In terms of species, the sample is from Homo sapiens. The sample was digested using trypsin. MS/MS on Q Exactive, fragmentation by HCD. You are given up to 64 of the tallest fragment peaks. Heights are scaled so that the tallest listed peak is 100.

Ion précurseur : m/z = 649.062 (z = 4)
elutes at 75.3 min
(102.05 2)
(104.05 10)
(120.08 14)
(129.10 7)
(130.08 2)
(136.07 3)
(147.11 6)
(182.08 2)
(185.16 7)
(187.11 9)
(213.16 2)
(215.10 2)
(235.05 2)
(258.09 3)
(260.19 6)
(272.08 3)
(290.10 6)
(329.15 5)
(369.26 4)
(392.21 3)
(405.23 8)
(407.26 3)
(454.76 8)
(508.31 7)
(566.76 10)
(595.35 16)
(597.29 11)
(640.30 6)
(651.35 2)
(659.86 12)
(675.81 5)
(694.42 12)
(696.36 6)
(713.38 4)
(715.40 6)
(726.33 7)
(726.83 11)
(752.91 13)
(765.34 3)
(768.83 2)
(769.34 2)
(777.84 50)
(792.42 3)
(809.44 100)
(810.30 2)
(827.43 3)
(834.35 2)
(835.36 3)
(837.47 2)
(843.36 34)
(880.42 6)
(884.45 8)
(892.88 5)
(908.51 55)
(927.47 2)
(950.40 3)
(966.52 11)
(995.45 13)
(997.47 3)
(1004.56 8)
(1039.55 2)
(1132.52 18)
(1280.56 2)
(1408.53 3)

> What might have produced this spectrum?
LVRPEVDVMCTAFHDNEETFLK (high)

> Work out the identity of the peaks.
102.05 is immonium E | 104.05 is immonium M | 120.08 is immonium F | 129.10 is y1-18 | 130.08 is y1-17 | 147.11 is y1 | 185.16 is a2 | 187.11 is int. VD-28 | 213.16 is b2 | 215.10 is int. VD | 235.05 is int. MC | 260.19 is y2 | 369.26 is b3 | 405.23 is b7(2+) | 407.26 is y3 | 454.76 is b8(2+) | 508.31 is y4 | 566.76 is y9(2+) | 595.35 is b5 | 640.30 is y10(2+) | 675.81 is y11(2+) | 694.42 is b6 | 726.33 is y12(2+) | 726.83 is y12(2+) iso1 | 768.83 is y13-18(2+) | 769.34 is y13-17(2+) | 777.84 is y13(2+) | 792.42 is b7-17 | 809.44 is b7 | 834.35 is y14-18(2+) | 843.36 is y14(2+) | 892.88 is y15(2+) | 908.51 is b8 | 950.40 is y16(2+) | 995.45 is y8 | 1039.55 is b9 | 1132.52 is y9